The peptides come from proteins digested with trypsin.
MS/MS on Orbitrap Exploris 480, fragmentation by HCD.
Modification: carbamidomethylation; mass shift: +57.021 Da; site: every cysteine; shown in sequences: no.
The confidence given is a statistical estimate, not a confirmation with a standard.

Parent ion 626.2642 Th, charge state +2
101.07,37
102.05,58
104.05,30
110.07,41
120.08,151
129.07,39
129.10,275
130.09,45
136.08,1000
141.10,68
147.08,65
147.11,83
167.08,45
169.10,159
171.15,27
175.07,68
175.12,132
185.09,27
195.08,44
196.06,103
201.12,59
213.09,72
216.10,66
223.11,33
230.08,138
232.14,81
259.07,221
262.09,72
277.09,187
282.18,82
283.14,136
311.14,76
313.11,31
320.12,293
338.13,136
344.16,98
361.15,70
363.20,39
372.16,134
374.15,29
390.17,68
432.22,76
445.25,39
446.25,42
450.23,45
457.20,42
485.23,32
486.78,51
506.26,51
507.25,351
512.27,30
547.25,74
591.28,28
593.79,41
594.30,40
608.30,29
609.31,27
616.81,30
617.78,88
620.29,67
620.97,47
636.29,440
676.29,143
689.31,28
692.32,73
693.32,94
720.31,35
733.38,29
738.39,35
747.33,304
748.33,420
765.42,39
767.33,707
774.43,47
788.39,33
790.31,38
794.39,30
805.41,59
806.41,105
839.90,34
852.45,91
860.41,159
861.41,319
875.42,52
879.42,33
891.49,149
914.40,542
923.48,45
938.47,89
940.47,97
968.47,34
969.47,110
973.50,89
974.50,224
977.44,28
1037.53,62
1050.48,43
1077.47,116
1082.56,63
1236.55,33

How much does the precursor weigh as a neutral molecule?
In daltons, 1250.514, from (m/z − 1.00728) × 2.

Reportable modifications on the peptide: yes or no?
Negative.

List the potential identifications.
  SSYFMEGSSTR 0.90

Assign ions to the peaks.
imm. Y (136.08), y7 (767.33), y8 (914.40), y6 (636.29), y5 (507.25), b3-H2O (320.12), imm. F (120.08), b3 (338.13), y1 (175.12), y9 (1077.47), y4-H2O (432.22), b2 (175.07), a2 (147.08), imm. E (102.05), y4 (450.23), y3 (363.20), imm. M (104.05)

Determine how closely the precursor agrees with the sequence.
The calculated m/z comes out at 626.2692, for an error of -7.9 ppm.

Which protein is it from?
DUF5723 domain-containing protein (DWX27_15380, A0A415A9G7, Bacteroides intestinalis), residues 26 to 36; the same sequence is also encoded elsewhere (other genes: 2).

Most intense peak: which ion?
The identity of the m/z 136.08 peak is imm. Y: the immonium ion of tyrosine.